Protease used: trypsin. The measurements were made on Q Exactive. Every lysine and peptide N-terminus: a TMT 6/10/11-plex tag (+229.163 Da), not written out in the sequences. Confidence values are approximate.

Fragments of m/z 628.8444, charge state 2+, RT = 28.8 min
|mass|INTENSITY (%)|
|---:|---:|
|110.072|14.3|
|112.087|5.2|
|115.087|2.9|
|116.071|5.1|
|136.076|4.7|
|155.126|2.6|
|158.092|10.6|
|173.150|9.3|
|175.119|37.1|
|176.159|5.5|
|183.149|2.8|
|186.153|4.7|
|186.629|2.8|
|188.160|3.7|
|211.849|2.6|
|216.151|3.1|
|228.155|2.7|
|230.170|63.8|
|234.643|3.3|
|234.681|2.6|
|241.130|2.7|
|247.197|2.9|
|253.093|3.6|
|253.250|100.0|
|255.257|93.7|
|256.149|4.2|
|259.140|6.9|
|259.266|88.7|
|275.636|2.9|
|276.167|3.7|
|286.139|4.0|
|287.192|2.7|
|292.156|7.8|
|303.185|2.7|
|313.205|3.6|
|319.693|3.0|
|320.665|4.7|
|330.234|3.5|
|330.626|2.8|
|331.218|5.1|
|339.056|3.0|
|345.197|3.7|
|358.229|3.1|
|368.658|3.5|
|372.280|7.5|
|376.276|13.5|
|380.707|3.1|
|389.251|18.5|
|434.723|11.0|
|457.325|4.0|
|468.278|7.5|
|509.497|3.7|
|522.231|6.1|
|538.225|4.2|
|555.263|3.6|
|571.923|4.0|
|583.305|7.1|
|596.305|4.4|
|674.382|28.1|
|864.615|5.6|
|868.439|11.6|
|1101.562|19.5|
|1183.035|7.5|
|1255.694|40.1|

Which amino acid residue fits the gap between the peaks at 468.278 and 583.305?
Taking the difference yields 115.027, in agreement with aspartate (D), residue mass 115.027.

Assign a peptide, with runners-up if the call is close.
THDGLDLTR
Est. probability: 99%
Other possibilities: none in contention

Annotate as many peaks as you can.
imm(H) 110.072
imm(R-NH3) 112.087
y1-NH3+ 158.092
y1+ 175.119
whole tag 230.170
y2-NH3+ 259.140
y2+ 276.167
internal DGL 286.139
b4++ 320.665
b1+ 331.218
y3+ 389.251
b6++ 434.723
b2+ 468.278
b3+ 583.305
y6+ 674.382
b6+ 868.439

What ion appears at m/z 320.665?
m/z: 320.665 | Ion: b4++ | Description: the first 4 residues (THDG), charge 2+